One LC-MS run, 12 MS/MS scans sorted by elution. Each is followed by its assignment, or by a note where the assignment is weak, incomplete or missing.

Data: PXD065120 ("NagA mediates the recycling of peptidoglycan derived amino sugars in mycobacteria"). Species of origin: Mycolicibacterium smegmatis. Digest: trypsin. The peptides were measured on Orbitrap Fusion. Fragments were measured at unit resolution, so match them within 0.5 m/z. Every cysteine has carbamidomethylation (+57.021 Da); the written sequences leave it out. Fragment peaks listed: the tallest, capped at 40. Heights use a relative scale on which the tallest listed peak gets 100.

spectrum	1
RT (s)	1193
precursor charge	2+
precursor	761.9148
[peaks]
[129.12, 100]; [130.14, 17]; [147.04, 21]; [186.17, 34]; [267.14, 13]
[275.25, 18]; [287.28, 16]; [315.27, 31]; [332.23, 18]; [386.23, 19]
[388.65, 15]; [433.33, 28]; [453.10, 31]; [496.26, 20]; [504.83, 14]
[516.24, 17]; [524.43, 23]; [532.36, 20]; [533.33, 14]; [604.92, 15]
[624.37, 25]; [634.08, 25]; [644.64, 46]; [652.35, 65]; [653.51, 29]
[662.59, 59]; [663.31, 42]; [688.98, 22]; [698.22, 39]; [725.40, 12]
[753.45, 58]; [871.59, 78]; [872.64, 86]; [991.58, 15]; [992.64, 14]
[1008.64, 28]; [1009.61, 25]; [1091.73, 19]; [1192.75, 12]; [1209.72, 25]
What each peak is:
147.04,y1 +K
275.25,y2 +K
332.23,y3 +G
433.33,y4 +T
532.36,y5 +V
871.59,y8 +PIE
1008.64,y9 +H
504.83,y9^2+
604.92,y11^2+ +AE
662.59,y12^2+ +N[+0.9840]
698.22,y13^2+ +A
315.27,b3 +KAN[+0.9840]
386.23,b4 +A
652.35,b6 +EH
129.12,y1-H2O
287.28,a3
624.37,a6
688.98,b13^2+ or y13-H2O^2+
991.58,b9 or y9-NH3
653.51,b6 iso1
Plausible peptides:
- KAN[+0.9840]AEHPIEVTGKK | 95%
Mass error: -0.0 ppm

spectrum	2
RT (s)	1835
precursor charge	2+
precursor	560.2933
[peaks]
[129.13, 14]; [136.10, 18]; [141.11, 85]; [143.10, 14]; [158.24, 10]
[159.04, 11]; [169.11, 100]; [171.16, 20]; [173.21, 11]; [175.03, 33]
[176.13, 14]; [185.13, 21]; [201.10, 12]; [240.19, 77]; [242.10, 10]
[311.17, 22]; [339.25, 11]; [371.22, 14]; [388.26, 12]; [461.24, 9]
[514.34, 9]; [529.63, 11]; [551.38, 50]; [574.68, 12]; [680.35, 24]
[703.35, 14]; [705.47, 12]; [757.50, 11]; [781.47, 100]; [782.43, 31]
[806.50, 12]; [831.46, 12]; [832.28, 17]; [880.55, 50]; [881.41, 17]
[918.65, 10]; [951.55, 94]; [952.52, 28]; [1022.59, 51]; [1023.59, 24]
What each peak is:
175.03,y1 +R
388.26,y3 +NV
680.35,y5 +EY
781.47,y6 +T
880.55,y7 +V
951.55,y8 +A
1022.59,y9 +A
169.11,b2 +PA
240.19,b3 +A
339.25,b4 +V
158.24,y1-NH3
371.22,y3-NH3
141.11,a2
311.17,a4
136.10,imm(Y)
782.43,y6 iso1
881.41,y7 iso1
952.52,y8 iso1
1023.59,y9 iso1
Plausible peptides:
- PAAVTEYNVR | 99%
Mass error: +0.0 ppm; Termini: one end was not made by the enzyme

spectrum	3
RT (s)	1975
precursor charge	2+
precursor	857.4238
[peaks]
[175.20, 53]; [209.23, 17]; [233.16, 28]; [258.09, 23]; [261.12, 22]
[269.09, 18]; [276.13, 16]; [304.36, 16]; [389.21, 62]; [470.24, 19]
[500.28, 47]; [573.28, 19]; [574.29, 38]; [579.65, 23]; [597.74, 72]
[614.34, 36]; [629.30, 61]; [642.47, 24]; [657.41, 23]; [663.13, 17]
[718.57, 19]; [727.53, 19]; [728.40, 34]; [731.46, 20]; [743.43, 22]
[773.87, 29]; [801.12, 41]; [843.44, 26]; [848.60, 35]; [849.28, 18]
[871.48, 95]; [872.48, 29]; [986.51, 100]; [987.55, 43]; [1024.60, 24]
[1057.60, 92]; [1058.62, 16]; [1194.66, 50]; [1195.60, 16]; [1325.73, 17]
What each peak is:
175.20,y1 +R
304.36,y2 +E
500.28,y4 +PV
614.34,y5 +N
743.43,y6 +E
871.48,y7 +K
986.51,y8 +N[+0.9840]
1057.60,y9 +A
1194.66,y10 +H
597.74,y10^2+
1325.73,y11 +M
727.53,y12^2+ +Q
801.12,y13^2+ +F
261.12,b2 +LF
389.21,b3 +Q
657.41,b5 +MH
728.40,b6 +A
843.44,b7 +N[+0.9840]
718.57,y12-H2O^2+
233.16,a2
848.60,prec-H2O^2+
849.28,prec-NH3^2+
872.48,y7 iso1
987.55,y8 iso1
1058.62,y9 iso1
1195.60,y10 iso1
Plausible peptides:
- LFQMHAN[+0.9840]KENPVER | 98%
Mass error: +1.5 ppm

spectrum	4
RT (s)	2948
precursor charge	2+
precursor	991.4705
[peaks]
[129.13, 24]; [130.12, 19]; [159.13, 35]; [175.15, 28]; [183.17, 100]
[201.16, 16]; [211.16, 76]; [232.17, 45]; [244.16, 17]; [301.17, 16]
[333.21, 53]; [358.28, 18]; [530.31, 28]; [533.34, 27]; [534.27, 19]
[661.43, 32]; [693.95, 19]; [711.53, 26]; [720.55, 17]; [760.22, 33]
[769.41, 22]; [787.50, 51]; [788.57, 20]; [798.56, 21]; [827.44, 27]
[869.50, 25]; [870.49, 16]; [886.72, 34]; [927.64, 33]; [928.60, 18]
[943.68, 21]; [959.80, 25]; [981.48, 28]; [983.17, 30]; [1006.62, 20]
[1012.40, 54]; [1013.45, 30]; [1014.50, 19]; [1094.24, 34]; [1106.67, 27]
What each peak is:
333.21,y2 +WK
533.34,y4 +SL
661.43,y5 +Q
798.56,y6 +H
869.50,y7 +A
1006.62,y8 +H
886.72,y16^2+
211.16,b2 +PL
358.28,b3 +F
530.31,b5 +GD
129.13,y1-H2O
827.44,b9-H2O
183.17,a2
159.13,imm(W)
870.49,y7 iso1
Plausible peptides:
- PLFGDNGSGMHAHQSLWK | 99%
Mass error: -0.0 ppm

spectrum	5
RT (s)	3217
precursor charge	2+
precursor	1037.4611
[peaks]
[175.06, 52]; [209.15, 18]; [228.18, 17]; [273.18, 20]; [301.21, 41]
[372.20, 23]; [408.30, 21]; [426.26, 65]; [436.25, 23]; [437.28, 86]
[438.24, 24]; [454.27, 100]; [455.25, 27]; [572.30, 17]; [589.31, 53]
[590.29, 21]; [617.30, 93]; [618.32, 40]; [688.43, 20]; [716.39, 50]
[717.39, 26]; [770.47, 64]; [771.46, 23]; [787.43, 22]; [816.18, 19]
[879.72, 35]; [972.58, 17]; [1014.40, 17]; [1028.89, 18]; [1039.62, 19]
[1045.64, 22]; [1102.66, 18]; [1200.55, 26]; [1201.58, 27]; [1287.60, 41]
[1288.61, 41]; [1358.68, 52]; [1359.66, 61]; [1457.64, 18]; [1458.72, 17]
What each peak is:
175.06,y1 +R
437.28,y3 +YV
770.47,y6 +AFD
1014.40,y8 +Q[+0.9840]D
572.30,y9^2+ +E
1200.55,y10 +G
1287.60,y11 +S
1358.68,y12 +A
1457.64,y13 +V
879.72,y15^2+ +HY
454.27,b5
617.30,b6 +Y
716.39,b7 +V
787.43,b8 +A
228.18,b3-H2O
436.25,b5-H2O
426.26,a5
589.31,a6
688.43,a7
438.24,y3 iso1
455.25,b5 iso1
618.32,b6 iso1
717.39,b7 iso1
771.46,y6 iso1
1288.61,y11 iso1
1458.72,y13 iso1
Plausible peptides:
- SGTAHYVASGEQ[+0.9840]DAFDYVR | 90%
Mass error: +0.0 ppm

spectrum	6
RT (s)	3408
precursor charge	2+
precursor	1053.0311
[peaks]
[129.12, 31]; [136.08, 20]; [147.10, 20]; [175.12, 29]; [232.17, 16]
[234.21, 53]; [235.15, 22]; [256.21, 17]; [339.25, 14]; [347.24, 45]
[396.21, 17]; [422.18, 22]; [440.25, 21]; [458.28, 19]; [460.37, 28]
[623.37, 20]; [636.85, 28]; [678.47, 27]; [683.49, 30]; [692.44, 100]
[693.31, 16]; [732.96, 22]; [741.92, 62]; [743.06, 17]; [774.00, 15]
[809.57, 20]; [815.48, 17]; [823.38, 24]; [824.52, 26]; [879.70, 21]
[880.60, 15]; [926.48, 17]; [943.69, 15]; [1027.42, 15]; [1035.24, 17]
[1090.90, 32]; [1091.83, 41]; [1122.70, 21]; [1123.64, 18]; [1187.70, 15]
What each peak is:
147.10,y1 +K
234.21,y2 +S
347.24,y3 +L
460.37,y4 +I
623.37,y5 +Y
824.52,y14^2+
256.21,b3 +PGT
458.28,b5 +TT
692.44,b7 +PH
741.92,b14^2+
823.38,b15^2+ +Y
129.12,y1-H2O
339.25,b4-H2O
440.25,b5-H2O
136.08,imm(Y)
693.31,b7 iso1
Plausible peptides:
- PGTTTPHTEFEGQVYILSK | 90%
Mass error: -0.0 ppm

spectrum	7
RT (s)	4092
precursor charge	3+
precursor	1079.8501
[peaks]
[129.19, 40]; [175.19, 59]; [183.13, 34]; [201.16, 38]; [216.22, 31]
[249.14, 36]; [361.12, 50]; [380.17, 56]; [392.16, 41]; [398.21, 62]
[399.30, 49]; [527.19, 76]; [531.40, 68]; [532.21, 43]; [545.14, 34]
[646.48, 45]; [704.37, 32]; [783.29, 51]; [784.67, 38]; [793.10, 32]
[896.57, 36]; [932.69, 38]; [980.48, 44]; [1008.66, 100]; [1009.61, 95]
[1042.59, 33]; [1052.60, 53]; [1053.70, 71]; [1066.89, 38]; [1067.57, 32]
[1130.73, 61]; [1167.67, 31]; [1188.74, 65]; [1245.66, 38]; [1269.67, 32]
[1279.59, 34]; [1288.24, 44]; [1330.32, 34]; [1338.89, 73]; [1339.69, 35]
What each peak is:
175.19,y1 +R
361.12,y3 +VS
531.40,y5 +AV
646.48,y6 +D
783.29,y7 +H
896.57,y8 +L
1052.60,y10 +GV
1167.67,y11 +N[+0.9840]
980.48,y20^2+
1008.66,y21^2+ +G
201.16,b2 +EA
1279.59,b14
183.13,b2-H2O
398.21,b5-H2O
Plausible peptides:
- EAGGTFTSIDGADGPHGGSALATN[+0.9840]GVLHDAVVSR | 85%
Mass error: -1.5 ppm

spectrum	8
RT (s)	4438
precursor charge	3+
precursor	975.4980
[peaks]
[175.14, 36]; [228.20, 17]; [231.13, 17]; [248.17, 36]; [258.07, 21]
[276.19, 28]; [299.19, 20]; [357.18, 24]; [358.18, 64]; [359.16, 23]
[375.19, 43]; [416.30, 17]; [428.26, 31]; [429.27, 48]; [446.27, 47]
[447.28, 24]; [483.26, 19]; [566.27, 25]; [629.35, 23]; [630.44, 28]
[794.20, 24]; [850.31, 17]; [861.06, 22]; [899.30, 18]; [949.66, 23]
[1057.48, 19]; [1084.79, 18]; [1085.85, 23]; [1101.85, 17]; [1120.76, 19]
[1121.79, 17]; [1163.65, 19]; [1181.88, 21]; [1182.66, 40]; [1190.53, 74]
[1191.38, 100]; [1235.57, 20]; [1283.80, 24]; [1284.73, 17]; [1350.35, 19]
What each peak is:
175.14,y1 +R
416.30,y3 +QL
629.35,y6 +GGV
1182.66,y11
1283.80,y12 +T
899.30,y17^2+
949.66,y18^2+ +T
1057.48,y21^2+ +SGA
1085.85,y22^2+ +G
1190.53,y24^2+ +PL
794.20,y24^3+
276.19,b2 +QF
375.19,b3 +V
446.27,b4 +A
357.18,b3-H2O
358.18,b3-NH3
428.26,b4-H2O
429.27,b4-NH3
248.17,a2
258.07,b2-H2O or y4^2+
1284.73,y12 iso1
Plausible peptides:
- QFVAVPLGSGATVEGQ[+0.9840]VTGEETHGGVQLR | 80%
- QFVAVPLGSGATVEGQVTGEETHGGVQ[+0.9840]LR | 5%
Positional isomers that this scan does not fully resolve.

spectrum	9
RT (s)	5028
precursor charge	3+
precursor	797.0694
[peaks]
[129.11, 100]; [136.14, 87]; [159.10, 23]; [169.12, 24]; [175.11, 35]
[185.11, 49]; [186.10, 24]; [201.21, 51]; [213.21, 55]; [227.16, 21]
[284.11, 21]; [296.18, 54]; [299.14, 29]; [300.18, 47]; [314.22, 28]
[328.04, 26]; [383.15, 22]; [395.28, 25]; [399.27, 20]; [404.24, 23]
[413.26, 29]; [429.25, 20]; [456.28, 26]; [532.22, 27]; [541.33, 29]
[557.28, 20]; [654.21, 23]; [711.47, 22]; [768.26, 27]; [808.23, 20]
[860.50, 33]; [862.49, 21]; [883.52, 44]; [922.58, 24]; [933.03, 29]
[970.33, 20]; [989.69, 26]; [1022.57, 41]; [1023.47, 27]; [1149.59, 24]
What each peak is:
175.11,y1 +R
922.58,y8
768.26,y14^2+
860.50,y16^2+ +LA
314.22,b3 +TPD
429.25,b4 +D
557.28,b5 +Q
970.33,b18^2+
296.18,b3-H2O
Plausible peptides:
- TPDDQILALDGKVTLDEN[+0.9840]AGFR | 50%

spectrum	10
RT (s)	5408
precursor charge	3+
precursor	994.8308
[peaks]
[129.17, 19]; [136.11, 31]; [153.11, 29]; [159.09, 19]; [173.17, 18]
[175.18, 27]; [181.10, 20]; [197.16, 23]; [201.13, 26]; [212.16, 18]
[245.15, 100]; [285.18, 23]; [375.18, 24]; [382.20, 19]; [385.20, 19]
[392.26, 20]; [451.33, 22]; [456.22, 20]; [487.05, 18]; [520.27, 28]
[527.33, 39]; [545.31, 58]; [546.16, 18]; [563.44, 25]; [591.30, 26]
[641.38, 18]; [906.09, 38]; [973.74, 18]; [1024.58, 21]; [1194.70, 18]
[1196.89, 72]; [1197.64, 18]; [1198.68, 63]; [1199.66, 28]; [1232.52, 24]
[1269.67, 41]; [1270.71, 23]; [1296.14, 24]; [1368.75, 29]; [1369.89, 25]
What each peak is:
175.18,y1 +R
375.18,y3 +AE
545.31,y5 +GL
1198.68,y11
1269.67,y12 +A
1368.75,y13 +V
1196.89,y24^2+
1232.52,y25^2+ +A
245.15,b2 +PM[+15.9949]
392.26,b3 +F
520.27,b5 +GA
591.30,b6 +A
527.33,y5-H2O
546.16,y5 iso1
1199.66,y11 iso1
1270.71,y12 iso1
Plausible peptides:
- PM[+15.9949]FGAAPAAAAATSVHFVAPQAIEDGLAER | 90%
Mass error: +0.0 ppm

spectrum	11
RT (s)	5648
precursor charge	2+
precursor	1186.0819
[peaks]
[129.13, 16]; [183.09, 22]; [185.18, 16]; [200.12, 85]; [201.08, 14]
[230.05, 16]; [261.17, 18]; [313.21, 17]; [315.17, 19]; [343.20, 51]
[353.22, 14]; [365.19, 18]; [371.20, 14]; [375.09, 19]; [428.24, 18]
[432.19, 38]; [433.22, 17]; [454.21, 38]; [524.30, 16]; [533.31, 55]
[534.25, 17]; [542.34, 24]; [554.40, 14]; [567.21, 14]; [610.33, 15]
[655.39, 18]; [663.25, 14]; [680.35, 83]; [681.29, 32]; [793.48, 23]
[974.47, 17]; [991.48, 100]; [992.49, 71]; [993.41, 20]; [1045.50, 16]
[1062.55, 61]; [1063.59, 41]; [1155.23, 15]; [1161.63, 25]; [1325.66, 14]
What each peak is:
261.17,y2 +NK
375.09,y3 +N
432.19,y4 +G
533.31,y5 +T
680.35,y6 +F
793.48,y7 +I
991.48,y9 +PT
1062.55,y10 +A
1161.63,y11 +V
200.12,b2 +AQ
313.21,b3 +L
542.34,b6 +GGD
655.39,b7 +L
129.13,y1-H2O
974.47,y9-NH3
1045.50,y10-NH3
183.09,b2-NH3
353.22,b4-NH3
524.30,b6-H2O
663.25,y6-NH3 or y12^2+
534.25,y5 iso1
681.29,y6 iso1
992.49,y9 iso1
1063.59,y10 iso1
Plausible peptides:
- AQLGGDLN[+0.9840]GGYYVAPTIFTGNNK | 85%
Mass error: +0.0 ppm

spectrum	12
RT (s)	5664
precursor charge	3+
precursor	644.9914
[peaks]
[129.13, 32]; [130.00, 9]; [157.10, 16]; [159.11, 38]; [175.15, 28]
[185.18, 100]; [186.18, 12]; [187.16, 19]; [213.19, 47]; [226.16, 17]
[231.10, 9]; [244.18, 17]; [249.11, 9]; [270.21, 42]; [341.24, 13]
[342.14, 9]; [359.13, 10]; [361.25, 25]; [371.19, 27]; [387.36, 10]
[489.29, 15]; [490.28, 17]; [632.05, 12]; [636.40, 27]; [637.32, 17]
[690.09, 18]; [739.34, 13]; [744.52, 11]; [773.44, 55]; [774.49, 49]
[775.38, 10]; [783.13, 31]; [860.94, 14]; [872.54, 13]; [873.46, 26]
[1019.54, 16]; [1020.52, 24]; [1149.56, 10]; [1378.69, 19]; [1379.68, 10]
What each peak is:
175.15,y1 +R
361.25,y2 +W
490.28,y3 +Q[+0.9840]
637.32,y4 +F
873.46,y6 +VH
1020.52,y7 +F
1149.56,y8 +E
1378.69,y10 +DN
690.09,y10^2+
739.34,y11^2+ +V
783.13,y12^2+ +S
860.94,y14^2+ +GV
213.19,b2 +VL
270.21,b3 +G
157.10,y1-H2O
185.18,a2
341.24,a4
159.11,imm(W)
1379.68,y10 iso1
Plausible peptides:
- VLGVSVDNEFVHFQ[+0.9840]WR | 55%
- VLGVSVDN[+0.9840]EFVHFQWR | 25%
Positional isomers that this scan does not fully resolve.